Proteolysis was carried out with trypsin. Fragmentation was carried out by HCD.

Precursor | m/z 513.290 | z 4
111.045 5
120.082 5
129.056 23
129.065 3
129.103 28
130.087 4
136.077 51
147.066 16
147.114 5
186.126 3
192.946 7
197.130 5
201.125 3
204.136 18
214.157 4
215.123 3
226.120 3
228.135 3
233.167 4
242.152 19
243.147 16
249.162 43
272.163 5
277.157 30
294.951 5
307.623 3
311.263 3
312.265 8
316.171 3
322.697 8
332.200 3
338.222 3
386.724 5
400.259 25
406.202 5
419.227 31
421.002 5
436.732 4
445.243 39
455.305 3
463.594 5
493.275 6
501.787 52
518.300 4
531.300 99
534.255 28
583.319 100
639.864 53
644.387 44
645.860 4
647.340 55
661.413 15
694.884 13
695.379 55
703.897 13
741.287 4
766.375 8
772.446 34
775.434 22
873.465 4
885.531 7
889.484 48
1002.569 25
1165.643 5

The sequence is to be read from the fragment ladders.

The precursor m/z of 513.290 at charge 4+ translates to a neutral mass of 2049.131 Da.

y ladder, read from the C-terminal end, beginning with water plus a proton (19.018):
y1 147.114: +128.096 = K
y2 204.136: +57.022 = G
y3 332.200: +128.064 = Q
y4 419.227: +87.027 = S
y5 534.255: +115.028 = D
y6 647.340: +113.085 = L/I
y7 775.434: +128.094 = K
y8 889.484: +114.050 = N
y9 1002.569: +113.085 = L/I
y10 1165.643: +163.074 = Y
MH+ minus the last y ion: 884.50 = an unresolved gap

b ions, from the N-terminus, starting at a proton (1.007):
b? 400.259: +399.252 = an unresolved gap
b? 531.300: +131.041 = M
b? 644.387: +113.087 = L/I
b? 772.446: +128.059 = Q
b? 885.531: +113.085 = L/I

That gives (399.252 Da)MLQLYLNKLDSQGK; these steps do not settle the rest. Read L as L or I.

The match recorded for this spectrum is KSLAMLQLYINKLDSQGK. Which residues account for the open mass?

KSLA weighs 399.248, for the gap of 399.252.
Peptide mass: 2049.129 Da (calculated).

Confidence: highly likely, 90%
Matched peaks: 147.114: y1 | 204.136: y2 | 332.200: y3 | 419.227: y4 | 534.255: y5 | 647.340: y6 | 775.434: y7 | 889.484: y8 | 445.243: y8(2+) | 1002.569: y9 | 501.787: y9(2+) | 1165.643: y10 | 583.319: y10(2+) | 639.864: y11(2+) | 703.897: y12(2+) | 400.259: b4 | 531.300: b5 | 644.387: b6 | 322.697: b6(2+) | 772.446: b7 | 386.724: b7(2+) | 885.531: b8 | 129.103: y1-18 | 130.087: y1-17 | 186.126: y2-18 | 436.732: y8-17(2+) | 493.275: y9-17(2+) | 694.884: y12-18(2+) | 695.379: y12-17(2+) | 201.125: internal SL | 214.157: internal LQ-28 | 228.135: internal IN | 242.152: internal LQ | 243.147: internal NK | 249.162: internal LY-28 | 272.163: internal SLA | 277.157: internal LY | 316.171: internal LAM | 518.300: internal LQLY | 136.077: immonium Y